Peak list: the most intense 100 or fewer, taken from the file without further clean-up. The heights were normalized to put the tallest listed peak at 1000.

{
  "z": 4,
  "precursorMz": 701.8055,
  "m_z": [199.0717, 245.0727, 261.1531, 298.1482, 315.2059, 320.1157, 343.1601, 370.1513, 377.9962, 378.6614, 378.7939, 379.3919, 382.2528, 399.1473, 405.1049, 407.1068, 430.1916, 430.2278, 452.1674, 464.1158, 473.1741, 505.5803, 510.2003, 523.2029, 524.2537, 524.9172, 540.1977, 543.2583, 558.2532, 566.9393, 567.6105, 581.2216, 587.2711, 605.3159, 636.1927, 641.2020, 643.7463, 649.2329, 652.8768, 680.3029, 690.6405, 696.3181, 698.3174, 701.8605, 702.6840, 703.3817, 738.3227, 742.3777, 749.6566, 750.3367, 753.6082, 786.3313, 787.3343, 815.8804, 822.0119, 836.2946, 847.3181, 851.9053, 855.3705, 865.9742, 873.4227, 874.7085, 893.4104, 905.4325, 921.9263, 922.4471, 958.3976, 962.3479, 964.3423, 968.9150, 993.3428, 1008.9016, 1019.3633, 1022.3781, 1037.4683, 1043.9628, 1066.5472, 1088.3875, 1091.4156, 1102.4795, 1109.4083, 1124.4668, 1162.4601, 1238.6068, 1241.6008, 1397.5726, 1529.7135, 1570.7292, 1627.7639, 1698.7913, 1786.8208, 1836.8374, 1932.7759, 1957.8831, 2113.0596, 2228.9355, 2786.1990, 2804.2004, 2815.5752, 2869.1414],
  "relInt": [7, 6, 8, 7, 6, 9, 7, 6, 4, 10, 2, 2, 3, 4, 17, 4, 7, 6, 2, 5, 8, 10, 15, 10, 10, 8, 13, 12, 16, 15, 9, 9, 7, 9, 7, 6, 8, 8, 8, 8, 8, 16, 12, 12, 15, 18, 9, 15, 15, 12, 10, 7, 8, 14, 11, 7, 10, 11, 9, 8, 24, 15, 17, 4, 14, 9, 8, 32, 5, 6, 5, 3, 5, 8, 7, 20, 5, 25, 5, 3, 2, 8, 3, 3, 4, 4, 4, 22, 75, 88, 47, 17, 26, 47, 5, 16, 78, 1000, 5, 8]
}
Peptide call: PSGTSQC[+57.0215]EDGSAGGFQHLDMHSEK[+86.0368]R
Reliability: unlikely, 35%
Competing matches: nothing close
Precursor neutral mass: 2803.193 Da
Annotation: precursor = 2804.2004; y14 = 1698.7913; y13 = 1627.7639; y17 = 1957.8831; b9 = 962.3479; b11-H2O = 1088.3875; y6 = 873.4227; y12 = 1570.7292; y18^2 = 1043.9628; y15^2 = 893.4104; internal C[+57.0215]ED = 405.1049; y18^3 = 696.3181; b6 = 558.2532; y19-H2O = 2228.9355; y19^3 = 749.6566; y5 = 742.3777; y14^3 = 566.9393; y16^2 = 921.9263; y13^3 = 543.2583; y12^3 = 524.2537; b8 = 847.3181; y4 = 605.3159; b4 = 343.1601; b5 = 430.1916; b21-H2O^2 = 1091.4156; b10 = 1019.3633; y9 = 1238.6068

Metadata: Origin (species): Mus musculus. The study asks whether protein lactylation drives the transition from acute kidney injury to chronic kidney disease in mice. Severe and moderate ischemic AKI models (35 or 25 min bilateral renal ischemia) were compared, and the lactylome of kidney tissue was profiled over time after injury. Protein cleavage by trypsin. Measured on timsTOF Pro. Note that fragments of known charge are reported as if singly charged.